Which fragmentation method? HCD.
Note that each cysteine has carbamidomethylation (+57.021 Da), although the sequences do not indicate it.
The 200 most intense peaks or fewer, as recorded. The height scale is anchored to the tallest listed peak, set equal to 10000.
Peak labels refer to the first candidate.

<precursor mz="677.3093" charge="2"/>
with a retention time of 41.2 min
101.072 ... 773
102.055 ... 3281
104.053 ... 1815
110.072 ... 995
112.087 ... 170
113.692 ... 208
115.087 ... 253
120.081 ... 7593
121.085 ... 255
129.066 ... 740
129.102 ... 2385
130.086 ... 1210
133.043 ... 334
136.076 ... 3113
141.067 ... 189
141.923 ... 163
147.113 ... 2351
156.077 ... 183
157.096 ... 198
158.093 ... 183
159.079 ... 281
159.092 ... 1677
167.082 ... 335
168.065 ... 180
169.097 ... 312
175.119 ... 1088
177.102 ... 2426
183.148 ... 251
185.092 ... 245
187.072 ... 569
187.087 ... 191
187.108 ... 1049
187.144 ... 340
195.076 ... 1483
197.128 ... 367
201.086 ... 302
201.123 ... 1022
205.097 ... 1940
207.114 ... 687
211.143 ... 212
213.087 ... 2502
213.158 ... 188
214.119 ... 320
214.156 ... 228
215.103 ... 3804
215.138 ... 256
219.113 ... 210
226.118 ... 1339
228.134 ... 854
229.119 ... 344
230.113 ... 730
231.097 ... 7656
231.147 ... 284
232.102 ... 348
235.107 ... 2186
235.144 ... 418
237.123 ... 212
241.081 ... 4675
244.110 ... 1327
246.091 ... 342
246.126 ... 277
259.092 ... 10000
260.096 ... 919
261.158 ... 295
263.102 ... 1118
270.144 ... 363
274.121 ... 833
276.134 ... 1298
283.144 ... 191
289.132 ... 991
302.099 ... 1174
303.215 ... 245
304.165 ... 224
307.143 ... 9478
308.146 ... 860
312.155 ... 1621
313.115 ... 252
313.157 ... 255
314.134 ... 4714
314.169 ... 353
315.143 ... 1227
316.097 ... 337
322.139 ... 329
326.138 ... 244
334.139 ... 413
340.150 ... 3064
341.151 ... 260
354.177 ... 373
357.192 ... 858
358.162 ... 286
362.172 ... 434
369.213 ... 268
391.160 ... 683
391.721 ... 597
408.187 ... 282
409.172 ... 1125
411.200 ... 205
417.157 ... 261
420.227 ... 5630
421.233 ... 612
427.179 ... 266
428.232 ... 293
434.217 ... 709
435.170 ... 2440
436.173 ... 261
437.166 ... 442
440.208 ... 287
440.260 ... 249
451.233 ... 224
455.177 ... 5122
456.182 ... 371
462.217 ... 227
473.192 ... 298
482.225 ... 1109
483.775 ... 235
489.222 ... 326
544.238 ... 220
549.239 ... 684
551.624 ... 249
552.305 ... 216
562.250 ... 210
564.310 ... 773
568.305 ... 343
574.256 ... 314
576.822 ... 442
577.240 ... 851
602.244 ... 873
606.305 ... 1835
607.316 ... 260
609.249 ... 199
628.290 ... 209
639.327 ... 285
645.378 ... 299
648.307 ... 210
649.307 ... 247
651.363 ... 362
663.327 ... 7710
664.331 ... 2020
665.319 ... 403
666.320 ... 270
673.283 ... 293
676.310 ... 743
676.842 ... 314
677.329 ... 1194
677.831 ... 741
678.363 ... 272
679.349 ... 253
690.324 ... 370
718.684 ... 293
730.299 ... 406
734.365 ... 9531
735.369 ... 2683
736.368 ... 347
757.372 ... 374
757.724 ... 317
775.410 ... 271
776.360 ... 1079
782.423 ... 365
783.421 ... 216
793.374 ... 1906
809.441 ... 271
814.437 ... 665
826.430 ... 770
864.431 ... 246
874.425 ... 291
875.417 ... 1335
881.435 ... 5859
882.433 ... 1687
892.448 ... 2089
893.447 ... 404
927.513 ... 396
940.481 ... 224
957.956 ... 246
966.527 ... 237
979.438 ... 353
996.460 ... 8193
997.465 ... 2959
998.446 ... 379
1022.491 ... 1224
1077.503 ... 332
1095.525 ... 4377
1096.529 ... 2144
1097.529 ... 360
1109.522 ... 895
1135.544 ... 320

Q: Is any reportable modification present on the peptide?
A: No reportable modification.

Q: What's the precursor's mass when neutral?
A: The m/z less the proton mass (1.00728), all multiplied by 2, is 1352.604 Da.

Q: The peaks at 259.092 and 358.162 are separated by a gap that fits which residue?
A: The gap equals 99.070 and corresponds to valine (V), which has a residue mass of 99.068.

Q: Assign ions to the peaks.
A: 147.113 (y_1 +K), 307.143 (y_2 +C), 420.227 (y_3 +L), 606.305 (y_4 +W), 663.327 (y_5 +G), 734.365 (y_6 +A), 881.435 (y_7 +F), 996.460 (y_8 +D), 1095.525 (y_9 +V), 259.092 (b_2 +EE), 358.162 (b_3 +V), 473.192 (b_4 +D), 129.102 (y_1-H2O), 130.086 (y_1-NH3), 289.132 (y_2-H2O), 979.438 (y_8-NH3), 241.081 (b_2-H2O), 340.150 (b_3-H2O), 455.177 (b_4-H2O), 602.244 (b_5-H2O), 673.283 (b_6-H2O), 730.299 (b_7-H2O), 102.055 (a_1), 231.097 (a_2), 101.072 (internal AG-CO), 129.066 (internal AG), 187.108 (internal VD-CO), 201.123 (internal EV-CO), 215.103 (internal VD), 219.113 (internal FA), 229.119 (internal EV), 235.107 (internal DF-CO), 244.110 (internal GW), 246.126 (internal LC-CO), 263.102 (internal DF), 274.121 (internal LC), 276.134 (internal FAG), 315.143 (internal AGW), 334.139 (internal DFA), 357.192 (internal GWL), 362.172 (internal VDF), 391.160 (internal DFAG), 428.232 (internal AGWL), 120.081 (immonium F), 133.043 (immonium C(cam)), 159.092 (immonium W), 121.085 (immonium F 13C), 232.102 (a_2 13C), 260.096 (b_2 13C), 308.146 (y_2 13C), 341.151 (b_3-H2O 13C), 421.233 (y_3 13C), 456.182 (b_4-H2O 13C), 664.331 (y_5 13C), 735.369 (y_6 13C), 736.368 (y_6 13C2), 882.433 (y_7 13C), 997.465 (y_8 13C), 1096.529 (y_9 13C), 1097.529 (y_9 13C2)

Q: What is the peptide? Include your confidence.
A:
1. EEVDFAGWLCK (confidence 99%)

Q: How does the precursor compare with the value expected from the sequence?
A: The calculated m/z comes out at 677.3108, for an error of -2.2 ppm.